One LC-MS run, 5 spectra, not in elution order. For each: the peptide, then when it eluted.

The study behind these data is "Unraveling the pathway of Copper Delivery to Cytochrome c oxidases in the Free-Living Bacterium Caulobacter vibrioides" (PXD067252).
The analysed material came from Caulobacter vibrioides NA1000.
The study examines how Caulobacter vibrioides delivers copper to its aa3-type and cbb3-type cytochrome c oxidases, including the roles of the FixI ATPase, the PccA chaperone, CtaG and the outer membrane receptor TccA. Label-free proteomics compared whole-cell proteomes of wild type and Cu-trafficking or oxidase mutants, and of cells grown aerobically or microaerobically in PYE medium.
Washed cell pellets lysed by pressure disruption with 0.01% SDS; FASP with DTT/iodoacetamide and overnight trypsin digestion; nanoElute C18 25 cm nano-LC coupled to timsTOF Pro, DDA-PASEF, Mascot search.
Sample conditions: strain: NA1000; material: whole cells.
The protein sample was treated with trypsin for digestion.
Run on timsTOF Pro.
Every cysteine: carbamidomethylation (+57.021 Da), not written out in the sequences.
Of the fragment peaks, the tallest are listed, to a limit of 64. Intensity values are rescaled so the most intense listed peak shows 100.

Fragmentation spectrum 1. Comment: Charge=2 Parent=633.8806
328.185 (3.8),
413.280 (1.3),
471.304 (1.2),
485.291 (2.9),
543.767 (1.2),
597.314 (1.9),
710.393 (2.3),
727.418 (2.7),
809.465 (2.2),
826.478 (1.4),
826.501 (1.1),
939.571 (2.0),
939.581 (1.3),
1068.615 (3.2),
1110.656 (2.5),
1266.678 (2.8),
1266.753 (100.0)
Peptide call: VVELVLERPGR, probability 0.99
Explained peaks:
328.185 (3.8) <b3>,
413.280 (1.3) <unassigned>,
471.304 (1.2) <unassigned>,
485.291 (2.9) <y4>,
543.767 (1.2) <unassigned>,
597.314 (1.9) <y5-NH3>,
710.393 (2.3) <y6-NH3>,
727.418 (2.7) <y6>,
809.465 (2.2) <y7-NH3>,
826.478 (1.4) <y7>,
826.501 (1.1) <unassigned>,
939.571 (2.0) <y8>,
939.581 (1.3) <unassigned>,
1068.615 (3.2) <y9>,
1110.656 (2.5) <unassigned>,
1266.678 (2.8) <unassigned>,
1266.753 (100.0) <precursor>
Recorded at 31.6 min

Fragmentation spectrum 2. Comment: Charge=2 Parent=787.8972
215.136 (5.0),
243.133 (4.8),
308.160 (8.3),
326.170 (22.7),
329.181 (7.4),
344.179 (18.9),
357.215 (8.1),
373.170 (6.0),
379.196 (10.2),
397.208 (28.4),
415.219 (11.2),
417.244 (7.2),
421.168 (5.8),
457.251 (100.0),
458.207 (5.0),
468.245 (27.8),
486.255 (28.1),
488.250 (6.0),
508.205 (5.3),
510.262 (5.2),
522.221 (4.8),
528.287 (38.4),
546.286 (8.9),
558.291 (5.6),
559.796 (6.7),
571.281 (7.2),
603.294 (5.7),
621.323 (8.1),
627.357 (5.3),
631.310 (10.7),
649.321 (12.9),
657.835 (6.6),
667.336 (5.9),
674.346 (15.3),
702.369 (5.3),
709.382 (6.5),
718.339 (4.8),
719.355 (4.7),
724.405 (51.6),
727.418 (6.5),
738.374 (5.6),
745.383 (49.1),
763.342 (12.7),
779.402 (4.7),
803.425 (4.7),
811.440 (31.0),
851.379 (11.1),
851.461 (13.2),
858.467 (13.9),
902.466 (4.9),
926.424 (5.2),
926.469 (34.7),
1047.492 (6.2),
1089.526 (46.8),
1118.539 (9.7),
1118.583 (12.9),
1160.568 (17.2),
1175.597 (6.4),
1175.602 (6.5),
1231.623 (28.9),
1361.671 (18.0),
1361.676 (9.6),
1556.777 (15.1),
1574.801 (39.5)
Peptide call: ELTAAYDSPVAPGQR, probability 0.99
Explained peaks:
215.136 (5.0) <a2>,
243.133 (4.8) <b2>,
308.160 (8.3) <unassigned>,
326.170 (22.7) <b3-H2O>,
329.181 (7.4) <unassigned>,
344.179 (18.9) <b3>,
357.215 (8.1) <int(LTAA)>,
373.170 (6.0) <unassigned>,
379.196 (10.2) <unassigned>,
397.208 (28.4) <b4-H2O>,
415.219 (11.2) <b4>,
417.244 (7.2) <unassigned>,
421.168 (5.8) <int(AAYD)>,
457.251 (100.0) <y4>,
458.207 (5.0) <unassigned>,
468.245 (27.8) <b5-H2O>,
486.255 (28.1) <b5>,
488.250 (6.0) <unassigned>,
508.205 (5.3) <unassigned>,
510.262 (5.2) <unassigned>,
522.221 (4.8) <unassigned>,
528.287 (38.4) <y5>,
546.286 (8.9) <unassigned>,
558.291 (5.6) <unassigned>,
559.796 (6.7) <unassigned>,
571.281 (7.2) <unassigned>,
603.294 (5.7) <unassigned>,
621.323 (8.1) <a6>,
627.357 (5.3) <y6>,
631.310 (10.7) <b6-H2O>,
649.321 (12.9) <b6>,
657.835 (6.6) <y13-H2O++>,
667.336 (5.9) <unassigned>,
674.346 (15.3) <unassigned>,
702.369 (5.3) <unassigned>,
709.382 (6.5) <unassigned>,
718.339 (4.8) <unassigned>,
719.355 (4.7) <unassigned>,
724.405 (51.6) <y7>,
727.418 (6.5) <unassigned>,
738.374 (5.6) <unassigned>,
745.383 (49.1) <unassigned>,
763.342 (12.7) <unassigned>,
779.402 (4.7) <unassigned>,
803.425 (4.7) <unassigned>,
811.440 (31.0) <y8>,
851.379 (11.1) <b8>,
851.461 (13.2) <unassigned>,
858.467 (13.9) <unassigned>,
902.466 (4.9) <unassigned>,
926.424 (5.2) <unassigned>,
926.469 (34.7) <y9>,
1047.492 (6.2) <b10>,
1089.526 (46.8) <y10>,
1118.539 (9.7) <b11>,
1118.583 (12.9) <unassigned>,
1160.568 (17.2) <y11>,
1175.597 (6.4) <unassigned>,
1175.602 (6.5) <unassigned>,
1231.623 (28.9) <y12>,
1361.671 (18.0) <unassigned>,
1361.676 (9.6) <unassigned>,
1556.777 (15.1) <unassigned>,
1574.801 (39.5) <unassigned>
Probably co-isolated: TLEGGPYIAQEAQAK [z=2] - y4 417.244, y5 546.286, y6 674.346, b7 718.339, y7 745.383, y8 858.467, b9 902.466, y10 1118.583, y11 1175.602, y13 1361.671
Recorded at 28.9 min

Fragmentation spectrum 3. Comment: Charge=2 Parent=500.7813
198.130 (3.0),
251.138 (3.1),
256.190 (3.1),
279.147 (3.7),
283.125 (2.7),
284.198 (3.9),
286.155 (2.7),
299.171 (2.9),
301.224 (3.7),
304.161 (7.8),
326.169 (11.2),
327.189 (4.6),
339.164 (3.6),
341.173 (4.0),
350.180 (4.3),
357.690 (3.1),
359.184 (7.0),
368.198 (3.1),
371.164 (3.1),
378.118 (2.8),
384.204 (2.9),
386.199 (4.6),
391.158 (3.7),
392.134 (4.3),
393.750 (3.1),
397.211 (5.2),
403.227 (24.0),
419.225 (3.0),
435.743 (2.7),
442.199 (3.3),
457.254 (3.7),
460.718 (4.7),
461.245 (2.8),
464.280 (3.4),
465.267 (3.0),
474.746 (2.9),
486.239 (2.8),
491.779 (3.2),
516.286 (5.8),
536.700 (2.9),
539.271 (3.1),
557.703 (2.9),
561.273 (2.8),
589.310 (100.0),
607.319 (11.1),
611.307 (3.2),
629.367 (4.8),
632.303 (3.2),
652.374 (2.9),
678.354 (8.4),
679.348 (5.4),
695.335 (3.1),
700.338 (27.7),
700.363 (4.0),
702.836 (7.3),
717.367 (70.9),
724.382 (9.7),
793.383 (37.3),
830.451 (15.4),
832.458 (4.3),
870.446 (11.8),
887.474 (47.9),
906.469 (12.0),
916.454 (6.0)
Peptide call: LGLQWVER, probability 0.99
Explained peaks:
198.130 (3.0) <unassigned>,
251.138 (3.1) <unassigned>,
256.190 (3.1) <unassigned>,
279.147 (3.7) <unassigned>,
283.125 (2.7) <unassigned>,
284.198 (3.9) <b3>,
286.155 (2.7) <y2-H2O>,
299.171 (2.9) <int(GLQ)>,
301.224 (3.7) <unassigned>,
304.161 (7.8) <y2>,
326.169 (11.2) <unassigned>,
327.189 (4.6) <unassigned>,
339.164 (3.6) <unassigned>,
341.173 (4.0) <unassigned>,
350.180 (4.3) <y5-H2O++>,
357.690 (3.1) <unassigned>,
359.184 (7.0) <y5++>,
368.198 (3.1) <unassigned>,
371.164 (3.1) <unassigned>,
378.118 (2.8) <unassigned>,
384.204 (2.9) <unassigned>,
386.199 (4.6) <y3-NH3>,
391.158 (3.7) <unassigned>,
392.134 (4.3) <unassigned>,
393.750 (3.1) <unassigned>,
397.211 (5.2) <unassigned>,
403.227 (24.0) <y3>,
419.225 (3.0) <unassigned>,
435.743 (2.7) <unassigned>,
442.199 (3.3) <unassigned>,
457.254 (3.7) <unassigned>,
460.718 (4.7) <unassigned>,
461.245 (2.8) <unassigned>,
464.280 (3.4) <unassigned>,
465.267 (3.0) <unassigned>,
474.746 (2.9) <unassigned>,
486.239 (2.8) <unassigned>,
491.779 (3.2) <precursor-H2O++>,
516.286 (5.8) <unassigned>,
536.700 (2.9) <unassigned>,
539.271 (3.1) <unassigned>,
557.703 (2.9) <unassigned>,
561.273 (2.8) <unassigned>,
589.310 (100.0) <y4>,
607.319 (11.1) <unassigned>,
611.307 (3.2) <unassigned>,
629.367 (4.8) <unassigned>,
632.303 (3.2) <unassigned>,
652.374 (2.9) <unassigned>,
678.354 (8.4) <unassigned>,
679.348 (5.4) <unassigned>,
695.335 (3.1) <unassigned>,
700.338 (27.7) <y5-NH3>,
700.363 (4.0) <unassigned>,
702.836 (7.3) <unassigned>,
717.367 (70.9) <y5>,
724.382 (9.7) <unassigned>,
793.383 (37.3) <unassigned>,
830.451 (15.4) <y6>,
832.458 (4.3) <unassigned>,
870.446 (11.8) <y7-NH3>,
887.474 (47.9) <y7>,
906.469 (12.0) <unassigned>,
916.454 (6.0) <unassigned>
Recorded at 36.5 min

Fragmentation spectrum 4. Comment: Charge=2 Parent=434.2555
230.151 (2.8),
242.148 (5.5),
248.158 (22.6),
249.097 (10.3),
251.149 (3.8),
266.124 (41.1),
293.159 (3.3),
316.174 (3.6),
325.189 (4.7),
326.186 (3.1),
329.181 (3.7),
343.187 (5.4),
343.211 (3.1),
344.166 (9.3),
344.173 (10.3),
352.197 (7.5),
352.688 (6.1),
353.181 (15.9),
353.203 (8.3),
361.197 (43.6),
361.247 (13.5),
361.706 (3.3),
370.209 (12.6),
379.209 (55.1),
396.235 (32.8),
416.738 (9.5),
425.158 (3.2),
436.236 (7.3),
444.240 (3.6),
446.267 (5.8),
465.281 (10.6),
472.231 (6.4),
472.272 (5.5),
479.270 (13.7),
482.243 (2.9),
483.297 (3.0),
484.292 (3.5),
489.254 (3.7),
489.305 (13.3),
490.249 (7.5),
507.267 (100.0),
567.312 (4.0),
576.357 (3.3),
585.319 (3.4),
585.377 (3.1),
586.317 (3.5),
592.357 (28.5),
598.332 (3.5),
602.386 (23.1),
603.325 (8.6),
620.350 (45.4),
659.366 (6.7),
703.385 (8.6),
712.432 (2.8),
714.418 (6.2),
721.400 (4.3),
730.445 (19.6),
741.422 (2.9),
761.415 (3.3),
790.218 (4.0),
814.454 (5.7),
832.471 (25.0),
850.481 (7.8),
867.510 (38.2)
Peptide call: HQIQITK, probability 0.99
Explained peaks:
230.151 (2.8) <y2-H2O>,
242.148 (5.5) <int(QI)>,
248.158 (22.6) <y2>,
249.097 (10.3) <b2-NH3>,
251.149 (3.8) <unassigned>,
266.124 (41.1) <b2>,
293.159 (3.3) <unassigned>,
316.174 (3.6) <unassigned>,
325.189 (4.7) <unassigned>,
326.186 (3.1) <unassigned>,
329.181 (3.7) <unassigned>,
343.187 (5.4) <unassigned>,
343.211 (3.1) <unassigned>,
344.166 (9.3) <unassigned>,
344.173 (10.3) <unassigned>,
352.197 (7.5) <b6-H2O++>,
352.688 (6.1) <b6-NH3++>,
353.181 (15.9) <unassigned>,
353.203 (8.3) <unassigned>,
361.197 (43.6) <b6++>,
361.247 (13.5) <y3>,
361.706 (3.3) <unassigned>,
370.209 (12.6) <int(QIQ)>,
379.209 (55.1) <b3>,
396.235 (32.8) <unassigned>,
416.738 (9.5) <unassigned>,
425.158 (3.2) <unassigned>,
436.236 (7.3) <unassigned>,
444.240 (3.6) <unassigned>,
446.267 (5.8) <unassigned>,
465.281 (10.6) <unassigned>,
472.231 (6.4) <unassigned>,
472.272 (5.5) <y4-NH3>,
479.270 (13.7) <a4>,
482.243 (2.9) <unassigned>,
483.297 (3.0) <unassigned>,
484.292 (3.5) <unassigned>,
489.254 (3.7) <b4-H2O>,
489.305 (13.3) <y4>,
490.249 (7.5) <unassigned>,
507.267 (100.0) <b4>,
567.312 (4.0) <unassigned>,
576.357 (3.3) <unassigned>,
585.319 (3.4) <unassigned>,
585.377 (3.1) <unassigned>,
586.317 (3.5) <unassigned>,
592.357 (28.5) <a5>,
598.332 (3.5) <unassigned>,
602.386 (23.1) <y5>,
603.325 (8.6) <b5-NH3>,
620.350 (45.4) <b5>,
659.366 (6.7) <unassigned>,
703.385 (8.6) <b6-H2O>,
712.432 (2.8) <y6-H2O>,
714.418 (6.2) <unassigned>,
721.400 (4.3) <b6>,
730.445 (19.6) <y6>,
741.422 (2.9) <unassigned>,
761.415 (3.3) <unassigned>,
790.218 (4.0) <unassigned>,
814.454 (5.7) <unassigned>,
832.471 (25.0) <unassigned>,
850.481 (7.8) <unassigned>,
867.510 (38.2) <unassigned>
Recorded at 15.2 min

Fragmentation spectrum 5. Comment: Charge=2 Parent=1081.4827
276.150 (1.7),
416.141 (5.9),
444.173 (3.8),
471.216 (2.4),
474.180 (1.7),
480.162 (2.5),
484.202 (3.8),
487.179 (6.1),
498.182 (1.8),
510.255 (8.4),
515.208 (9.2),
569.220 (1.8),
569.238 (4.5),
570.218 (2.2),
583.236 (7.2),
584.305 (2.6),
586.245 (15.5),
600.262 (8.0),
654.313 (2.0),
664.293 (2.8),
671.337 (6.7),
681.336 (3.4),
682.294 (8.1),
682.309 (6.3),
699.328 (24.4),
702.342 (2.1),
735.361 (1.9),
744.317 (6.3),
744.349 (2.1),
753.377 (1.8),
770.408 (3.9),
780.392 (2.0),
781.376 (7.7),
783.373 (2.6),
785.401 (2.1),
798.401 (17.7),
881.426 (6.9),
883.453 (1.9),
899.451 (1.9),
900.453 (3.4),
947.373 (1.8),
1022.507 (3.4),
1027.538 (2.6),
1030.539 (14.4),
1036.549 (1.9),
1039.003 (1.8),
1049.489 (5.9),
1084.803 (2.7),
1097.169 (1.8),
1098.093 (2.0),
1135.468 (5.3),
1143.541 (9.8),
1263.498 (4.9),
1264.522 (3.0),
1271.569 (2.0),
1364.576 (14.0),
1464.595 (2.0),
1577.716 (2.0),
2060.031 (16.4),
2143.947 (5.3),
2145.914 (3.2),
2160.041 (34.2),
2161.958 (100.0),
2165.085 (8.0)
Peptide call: VDDNAALVTGAEDFSM[Oxidation]YAEK, probability 0.99
Explained peaks:
276.150 (1.7) <y2>,
416.141 (5.9) <int(DDNA)>,
444.173 (3.8) <b4>,
471.216 (2.4) <unassigned>,
474.180 (1.7) <unassigned>,
480.162 (2.5) <unassigned>,
484.202 (3.8) <unassigned>,
487.179 (6.1) <unassigned>,
498.182 (1.8) <b5-NH3>,
510.255 (8.4) <y4>,
515.208 (9.2) <b5>,
569.220 (1.8) <b6-NH3>,
569.238 (4.5) <unassigned>,
570.218 (2.2) <unassigned>,
583.236 (7.2) <unassigned>,
584.305 (2.6) <unassigned>,
586.245 (15.5) <b6>,
600.262 (8.0) <unassigned>,
654.313 (2.0) <unassigned>,
664.293 (2.8) <unassigned>,
671.337 (6.7) <a7>,
681.336 (3.4) <unassigned>,
682.294 (8.1) <unassigned>,
682.309 (6.3) <b7-NH3>,
699.328 (24.4) <b7>,
702.342 (2.1) <unassigned>,
735.361 (1.9) <unassigned>,
744.317 (6.3) <y6>,
744.349 (2.1) <unassigned>,
753.377 (1.8) <unassigned>,
770.408 (3.9) <a8>,
780.392 (2.0) <b8-H2O>,
781.376 (7.7) <b8-NH3>,
783.373 (2.6) <unassigned>,
785.401 (2.1) <unassigned>,
798.401 (17.7) <b8>,
881.426 (6.9) <b9-H2O>,
883.453 (1.9) <unassigned>,
899.451 (1.9) <b9>,
900.453 (3.4) <unassigned>,
947.373 (1.8) <unassigned>,
1022.507 (3.4) <unassigned>,
1027.538 (2.6) <unassigned>,
1030.539 (14.4) <unassigned>,
1036.549 (1.9) <unassigned>,
1039.003 (1.8) <unassigned>,
1049.489 (5.9) <precursor-CH4SO++>,
1084.803 (2.7) <unassigned>,
1097.169 (1.8) <unassigned>,
1098.093 (2.0) <unassigned>,
1135.468 (5.3) <y9>,
1143.541 (9.8) <unassigned>,
1263.498 (4.9) <y11>,
1264.522 (3.0) <unassigned>,
1271.569 (2.0) <b13>,
1364.576 (14.0) <y12>,
1464.595 (2.0) <unassigned>,
1577.716 (2.0) <unassigned>,
2060.031 (16.4) <unassigned>,
2143.947 (5.3) <unassigned>,
2145.914 (3.2) <unassigned>,
2160.041 (34.2) <unassigned>,
2161.958 (100.0) <precursor>,
2165.085 (8.0) <unassigned>
Recorded at 38.9 min